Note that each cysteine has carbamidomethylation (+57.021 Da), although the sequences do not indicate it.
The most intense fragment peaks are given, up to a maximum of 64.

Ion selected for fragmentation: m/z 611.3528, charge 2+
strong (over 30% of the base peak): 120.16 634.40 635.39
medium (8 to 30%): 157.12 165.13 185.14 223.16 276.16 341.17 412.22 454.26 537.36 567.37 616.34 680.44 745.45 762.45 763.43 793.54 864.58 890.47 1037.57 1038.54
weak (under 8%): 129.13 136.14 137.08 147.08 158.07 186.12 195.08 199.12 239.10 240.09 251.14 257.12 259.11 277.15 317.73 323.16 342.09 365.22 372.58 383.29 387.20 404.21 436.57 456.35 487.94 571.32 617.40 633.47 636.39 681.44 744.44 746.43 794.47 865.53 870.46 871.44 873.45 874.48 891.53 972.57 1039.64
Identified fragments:
m/z 341.17: y3 +GVR(+10.01)
m/z 537.36: y5 +PV
m/z 634.40: y6 +P
m/z 317.73: y6++
m/z 762.45: y7 +Q
m/z 890.47: y8 +Q
m/z 323.16: y3-H2O
m/z 616.34: y6-H2O
m/z 744.44: y7-H2O
m/z 745.45: y7-NH3
m/z 873.45: y8-NH3
m/z 571.32: b5-NH3
m/z 157.12: a2
m/z 185.14: y1 or b2
m/z 1037.57: y9 or b10
m/z 120.16: imm. F
m/z 635.39: y6 iso1
m/z 746.43: y7-NH3 iso1
m/z 763.43: y7 iso1
m/z 874.48: y8-NH3 iso1
m/z 891.53: y8 iso1
Match: AIFQQPPVGVR(+10.01)
Certainty: almost certain
Calculated monoisotopic mass: 1220.6905 Da | Explained intensity: 55% | Organism: Homo sapiens | Neutral mass: 1220.691 Da | Stretches of unproven order: A1-F3, P7-V8, G9-R11

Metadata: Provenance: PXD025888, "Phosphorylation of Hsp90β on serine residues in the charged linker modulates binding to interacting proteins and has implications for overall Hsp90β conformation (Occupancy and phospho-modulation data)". In terms of species, the sample is from Homo sapiens. The spectra were recorded on Orbitrap Fusion. The fragment scans are low resolution (about ±0.5 m/z).